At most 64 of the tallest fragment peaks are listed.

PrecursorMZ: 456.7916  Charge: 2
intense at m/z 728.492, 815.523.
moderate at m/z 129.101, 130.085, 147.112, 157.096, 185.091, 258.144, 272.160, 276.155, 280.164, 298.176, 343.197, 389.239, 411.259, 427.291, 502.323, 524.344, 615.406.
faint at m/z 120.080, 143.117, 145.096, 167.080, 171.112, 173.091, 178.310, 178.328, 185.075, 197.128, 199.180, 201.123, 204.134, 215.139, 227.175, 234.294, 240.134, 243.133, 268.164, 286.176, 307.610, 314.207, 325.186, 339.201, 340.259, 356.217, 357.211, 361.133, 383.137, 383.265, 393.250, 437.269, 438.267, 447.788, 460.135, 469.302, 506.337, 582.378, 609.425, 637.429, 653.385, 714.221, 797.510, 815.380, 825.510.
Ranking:
  PSLLLLEK (confidence 99%)
Modified residues: none
Elemental formula: C43H77N9O12
Monoisotopic mass: 911.5692 Da
What each peak is:
- 129.101: y1-H2O
- 130.085: y1-NH3
- 147.112: y1
- 157.096: a2
- 167.080: b2-H2O
- 185.091: b2
- 199.180: LL-CO internal
- 201.123: SL internal
- 215.139: LE-CO internal
- 227.175: LL internal
- 243.133: LE internal
- 258.144: y2-H2O
- 276.155: y2
- 280.164: b3-H2O
- 298.176: b3
- 314.207: SLL internal
- 340.259: LLL internal
- 356.217: LLE internal
- 383.265: a4
- 389.239: y3
- 393.250: b4-H2O
- 411.259: b4
- 427.291: SLLL internal
- 447.788: prec-H2O++
- 469.302: LLLE internal
- 502.323: y4
- 506.337: b5-H2O
- 524.344: b5
- 615.406: y5
- 637.429: b6
- 728.492: y6
- 797.510: y7-H2O
- 815.523: y7

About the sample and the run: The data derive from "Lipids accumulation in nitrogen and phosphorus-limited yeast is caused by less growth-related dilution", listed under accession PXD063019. The study's record names Yarrowia lipolytica and Rhodotorula toruloides. Experimental condition: strain: IFO0880; material: cells; method: label-free data-dependent acquisition, Orbitrap Fusion Lumos. Peptides were produced with trypsin as the protease. Ion dissociation was performed by HCD.